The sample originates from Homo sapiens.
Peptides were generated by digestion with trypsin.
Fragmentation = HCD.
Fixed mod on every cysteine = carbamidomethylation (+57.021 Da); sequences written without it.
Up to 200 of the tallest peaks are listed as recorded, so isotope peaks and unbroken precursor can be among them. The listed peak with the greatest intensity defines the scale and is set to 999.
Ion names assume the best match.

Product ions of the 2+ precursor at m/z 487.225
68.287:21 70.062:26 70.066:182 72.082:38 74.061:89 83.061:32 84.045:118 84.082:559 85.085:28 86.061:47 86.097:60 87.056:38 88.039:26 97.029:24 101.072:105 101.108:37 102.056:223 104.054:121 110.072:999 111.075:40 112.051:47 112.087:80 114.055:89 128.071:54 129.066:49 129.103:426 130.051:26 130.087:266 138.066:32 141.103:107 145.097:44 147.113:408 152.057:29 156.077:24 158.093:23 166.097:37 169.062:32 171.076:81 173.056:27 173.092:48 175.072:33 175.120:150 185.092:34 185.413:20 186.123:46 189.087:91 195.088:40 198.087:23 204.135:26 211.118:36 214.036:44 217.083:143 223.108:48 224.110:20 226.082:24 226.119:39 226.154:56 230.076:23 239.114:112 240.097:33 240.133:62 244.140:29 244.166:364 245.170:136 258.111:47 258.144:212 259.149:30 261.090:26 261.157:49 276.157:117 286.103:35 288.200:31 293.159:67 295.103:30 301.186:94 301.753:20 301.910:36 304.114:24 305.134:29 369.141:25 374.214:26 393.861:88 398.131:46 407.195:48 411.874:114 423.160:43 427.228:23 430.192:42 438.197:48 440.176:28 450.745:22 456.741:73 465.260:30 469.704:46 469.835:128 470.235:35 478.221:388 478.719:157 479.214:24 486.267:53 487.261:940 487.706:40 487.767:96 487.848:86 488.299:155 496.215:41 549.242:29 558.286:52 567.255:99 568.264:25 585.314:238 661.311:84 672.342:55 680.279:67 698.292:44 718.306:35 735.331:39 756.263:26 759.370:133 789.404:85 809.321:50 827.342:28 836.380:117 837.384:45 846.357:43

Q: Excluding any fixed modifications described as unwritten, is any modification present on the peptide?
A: Nope.

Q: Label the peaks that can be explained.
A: Imm-T 74.061, Imm-E-H2O 84.045, Imm-K-NH3 84.082, Imm-K-NH3 iso1 85.085, Imm-Q 101.072, Imm-K 101.108, Imm-E 102.056, Imm-M 104.054, Imm-H 110.072, Imm-H iso1 111.075, y1-H2O 129.103, y1-NH3 130.087, y1 147.113, a2 211.118, b2 239.114, b4-NH3++ 240.097, y2-H2O 258.144, y2-H2O iso1 259.149, y2 276.157, y3 407.195, internal TQEA 430.192, precursor-H2O++ 478.221, precursor-H2O++ iso1 478.719, b4 496.215, b5-H2O 549.242, b5 567.255, b5 iso1 568.264, b6-H2O 680.279, b6 698.292, y6-NH3 718.306, y6 735.331, b7-H2O 809.321, b7 827.342, y7 836.380, y7 iso1 837.384

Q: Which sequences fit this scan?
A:
- HTQEAMEK (99%)

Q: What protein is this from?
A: Proto-oncogene vav (VAV1, P15498), residues 346 to 353.

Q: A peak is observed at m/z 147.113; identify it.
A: The signal at m/z 147.113 corresponds to y1, namely the last residue (K), charge 1+.